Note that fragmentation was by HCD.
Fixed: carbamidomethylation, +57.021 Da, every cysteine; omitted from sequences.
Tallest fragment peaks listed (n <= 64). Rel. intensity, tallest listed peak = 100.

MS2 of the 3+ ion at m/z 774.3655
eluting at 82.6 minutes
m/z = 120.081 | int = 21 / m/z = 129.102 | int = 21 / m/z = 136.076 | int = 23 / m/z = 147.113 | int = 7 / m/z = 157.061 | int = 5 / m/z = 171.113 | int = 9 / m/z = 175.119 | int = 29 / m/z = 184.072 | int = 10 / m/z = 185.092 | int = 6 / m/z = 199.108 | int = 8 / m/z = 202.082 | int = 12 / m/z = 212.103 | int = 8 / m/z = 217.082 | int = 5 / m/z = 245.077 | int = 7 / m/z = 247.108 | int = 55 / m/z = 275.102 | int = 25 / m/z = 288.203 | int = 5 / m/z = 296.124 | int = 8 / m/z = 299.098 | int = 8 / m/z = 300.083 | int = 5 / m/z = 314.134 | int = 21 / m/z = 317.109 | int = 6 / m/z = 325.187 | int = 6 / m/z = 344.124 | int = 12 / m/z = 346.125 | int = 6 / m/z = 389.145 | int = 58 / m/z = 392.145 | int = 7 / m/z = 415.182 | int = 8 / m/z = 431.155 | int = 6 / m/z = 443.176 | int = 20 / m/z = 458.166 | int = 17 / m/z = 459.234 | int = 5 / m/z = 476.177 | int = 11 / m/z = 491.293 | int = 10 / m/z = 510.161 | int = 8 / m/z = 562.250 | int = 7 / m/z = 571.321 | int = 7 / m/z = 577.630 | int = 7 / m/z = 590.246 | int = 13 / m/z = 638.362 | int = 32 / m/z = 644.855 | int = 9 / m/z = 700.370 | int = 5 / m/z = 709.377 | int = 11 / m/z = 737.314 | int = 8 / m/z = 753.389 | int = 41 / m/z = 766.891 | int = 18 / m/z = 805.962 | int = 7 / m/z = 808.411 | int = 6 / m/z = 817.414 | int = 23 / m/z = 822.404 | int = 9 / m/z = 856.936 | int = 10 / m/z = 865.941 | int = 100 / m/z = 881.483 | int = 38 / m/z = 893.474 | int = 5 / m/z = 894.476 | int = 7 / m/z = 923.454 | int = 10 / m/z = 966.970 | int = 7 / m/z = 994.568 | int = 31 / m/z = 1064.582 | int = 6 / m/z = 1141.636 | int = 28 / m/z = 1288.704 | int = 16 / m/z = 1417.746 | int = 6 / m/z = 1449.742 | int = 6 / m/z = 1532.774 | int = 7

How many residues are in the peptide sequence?
It has 19 residues.

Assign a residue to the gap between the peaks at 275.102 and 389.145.
The two peaks differ by 114.043; this matches asparagine (N), residue mass 114.043.

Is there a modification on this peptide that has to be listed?
Yes. To report: cyclisation to pyroglutamate on the N-terminus.

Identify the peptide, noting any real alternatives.
  [Gln->pyro-Glu]-QYNSDPTDEFFLKDFSTKR (confident)

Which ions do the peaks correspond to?
120.081 Imm-F, 136.076 Imm-Y, 171.113 internal PT-CO, 175.119 y1+, 184.072 internal NS-H2O, 199.108 internal PT, 202.082 internal NS, 217.082 internal TD, 245.077 internal DE, 247.108 a2+, 275.102 b2+, 296.124 internal DPT-H2O, 299.098 internal NSD-H2O, 314.134 internal DPT, 317.109 internal NSD, 346.125 internal TDE, 389.145 b3+, 392.145 internal DEF, 443.176 internal PTDE, 458.166 b4-H2O+, 476.177 b4+, 491.293 y4+, 571.321 y9++, 590.246 internal PTDEF, 638.362 y5+, 644.855 y10++, 700.370 y11-H2O++, 709.377 y11++, 737.314 internal PTDEFF, 753.389 y6+, 766.891 y12++, 808.411 y13-H2O++, 817.414 y13++, 856.936 y14-H2O++, 865.941 y14++, 881.483 y7+, 923.454 y15++, 966.970 y16++, 994.568 y8+, 1141.636 y9+, 1288.704 y10+, 1417.746 y11+, 1532.774 y12+

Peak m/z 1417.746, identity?
The signal at m/z 1417.746 is annotated y11+: the last 11 residues (EFFLKDFSTKR), charge 1+.